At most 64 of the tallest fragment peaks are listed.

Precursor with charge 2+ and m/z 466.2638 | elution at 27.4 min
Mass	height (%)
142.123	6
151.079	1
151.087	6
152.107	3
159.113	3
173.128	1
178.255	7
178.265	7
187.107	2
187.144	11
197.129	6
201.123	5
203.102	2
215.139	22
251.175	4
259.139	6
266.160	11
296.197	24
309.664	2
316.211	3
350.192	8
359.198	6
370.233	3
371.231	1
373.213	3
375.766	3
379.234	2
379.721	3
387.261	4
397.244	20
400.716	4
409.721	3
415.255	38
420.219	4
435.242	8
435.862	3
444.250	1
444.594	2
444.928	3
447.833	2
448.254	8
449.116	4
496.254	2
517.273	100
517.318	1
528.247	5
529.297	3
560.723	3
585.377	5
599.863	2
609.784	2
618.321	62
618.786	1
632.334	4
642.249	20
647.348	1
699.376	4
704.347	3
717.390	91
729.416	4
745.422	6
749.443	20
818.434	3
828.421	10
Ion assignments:
- 420.219: y4
- 517.273: y5
- 259.139: y5++
- 618.321: y6
- 309.664: y6++
- 717.390: y7
- 359.198: y7++
- 818.434: y8
- 409.721: y8++
- 215.139: b2
- 415.255: b4
- 699.376: y7-H2O
- 350.192: y7-H2O++
- 400.716: y8-H2O++
- 197.129: b2-H2O
- 296.197: b3-H2O
- 397.244: b4-H2O
- 187.144: a2
- 387.261: a4
- 173.128: internal-TV-CO
- 201.123: internal-TV
Candidate sequences:
1. LTVTPGTSR: 99%
Formula: C39H70N12O14; Monoisotopic mass: 930.5134 Da; Error: -0.4 ppm; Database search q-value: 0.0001; Taxon: Homo sapiens; Precursor neutral mass: 930.513 Da

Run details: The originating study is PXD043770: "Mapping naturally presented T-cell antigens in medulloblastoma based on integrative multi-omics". Biological source: Homo sapiens. Recorded for this sample: material: brain tumor tissue; clinical group: medulloblastoma; extract: HLA class I immunoprecipitation (W6/32). Measurement was carried out with no protease digestion. Instrument and fragmentation method: Orbitrap Fusion Lumos, CID.